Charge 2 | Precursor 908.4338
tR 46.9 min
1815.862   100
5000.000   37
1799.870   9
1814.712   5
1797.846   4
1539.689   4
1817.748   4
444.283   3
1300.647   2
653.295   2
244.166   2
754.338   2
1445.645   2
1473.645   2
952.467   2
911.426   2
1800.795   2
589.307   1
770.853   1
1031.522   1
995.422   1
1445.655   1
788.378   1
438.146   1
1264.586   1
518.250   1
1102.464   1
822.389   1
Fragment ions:
  244.166 y2
  1300.647 y12
  653.295 b6
  754.338 b7
  1473.645 b14
  1445.645 a14
  1815.862 precursor
Shortlist:
* TGDEIHTSMEAGPFVPK, probability 0.90
PTMs: none | Formula: C79H122N20O27S | Mass error: +1.2 ppm | Order taken from the database: T1-I5, S8-F14, P16-K17

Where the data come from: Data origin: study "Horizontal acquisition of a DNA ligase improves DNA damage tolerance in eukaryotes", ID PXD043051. Sample from Adineta vaga. Recorded for this sample: material: whole animal soluble protein extract. Digestion enzyme: trypsin. Tandem mass spectra were obtained on timsTOF Pro.